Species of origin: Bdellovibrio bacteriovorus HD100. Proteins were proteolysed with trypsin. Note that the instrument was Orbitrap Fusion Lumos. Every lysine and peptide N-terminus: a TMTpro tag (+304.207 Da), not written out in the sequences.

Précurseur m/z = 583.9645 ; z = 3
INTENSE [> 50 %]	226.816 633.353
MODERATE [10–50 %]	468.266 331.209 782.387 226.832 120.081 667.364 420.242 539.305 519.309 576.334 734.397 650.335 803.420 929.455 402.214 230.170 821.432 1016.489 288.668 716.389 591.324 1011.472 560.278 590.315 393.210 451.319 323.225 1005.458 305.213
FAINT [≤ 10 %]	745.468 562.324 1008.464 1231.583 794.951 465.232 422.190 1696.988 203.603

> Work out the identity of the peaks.
y3 +GVR 331.209, y4 +H 468.266, y5 +A 539.305, y6 +Q 667.364, y7 +D 782.387, y8 +F 929.455, y8++ 465.232, y9 +S 1016.489, y12 +GGT 1231.583, b1 +D 420.242, b2 +V 519.309, b3 +G 576.334, b4 +G 633.353, b5 +T 734.397, b6 +S 821.432, y6-NH3 650.335, b5-H2O 716.389, b6-H2O 803.420, imm F 120.081, cleaved tag 305.213

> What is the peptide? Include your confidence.
DVGGTSFDQAHGVR [high, 99%]

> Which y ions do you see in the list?
y3, y4, y5, y6, y7, y8, y9 and y12.

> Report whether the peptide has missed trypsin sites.
None.

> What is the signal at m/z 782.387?
The signal at m/z 782.387 corresponds to y7, namely the last 7 residues (DQAHGVR), charge 1+.